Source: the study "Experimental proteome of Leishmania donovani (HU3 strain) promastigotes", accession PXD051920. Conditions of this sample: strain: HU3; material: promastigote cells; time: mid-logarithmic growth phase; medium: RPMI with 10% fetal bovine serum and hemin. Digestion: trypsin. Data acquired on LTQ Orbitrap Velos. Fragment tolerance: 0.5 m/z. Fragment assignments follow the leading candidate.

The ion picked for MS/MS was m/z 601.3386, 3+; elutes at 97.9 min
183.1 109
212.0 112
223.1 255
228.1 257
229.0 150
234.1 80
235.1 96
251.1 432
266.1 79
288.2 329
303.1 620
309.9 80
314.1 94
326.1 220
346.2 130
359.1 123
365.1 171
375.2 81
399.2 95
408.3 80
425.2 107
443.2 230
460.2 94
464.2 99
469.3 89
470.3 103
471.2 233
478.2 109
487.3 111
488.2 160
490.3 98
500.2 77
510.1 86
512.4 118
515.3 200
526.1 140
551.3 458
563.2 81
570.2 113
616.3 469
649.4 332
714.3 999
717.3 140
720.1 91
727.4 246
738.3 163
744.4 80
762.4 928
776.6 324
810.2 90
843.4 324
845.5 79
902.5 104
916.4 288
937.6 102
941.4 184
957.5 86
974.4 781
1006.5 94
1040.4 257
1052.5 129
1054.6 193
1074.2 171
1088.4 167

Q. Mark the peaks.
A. y2+ (303.1), y4+ (515.3), y5+ (616.3), y9+ (1040.4), y13++ (720.1), y14++ (776.6), b2+ (251.1), b6+ (649.4), b7+ (762.4), b9++ (487.3), b3-H2O+ (346.2), b7-H2O+ (744.4), a2+ (223.1)

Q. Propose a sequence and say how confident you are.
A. HIIIDGLPNNVTPDKR (99%)

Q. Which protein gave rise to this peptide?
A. Eukaryotic translation initiation factor eIF2A family protein (CGC20_37435, A0A3S7WUM3), residues 9 to 24.

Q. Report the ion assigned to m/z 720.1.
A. m/z 720.1: y13++, the last 13 residues (IDGLPNNVTPDKR), charge 2+.

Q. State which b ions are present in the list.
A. b2, b6, b7 and b9.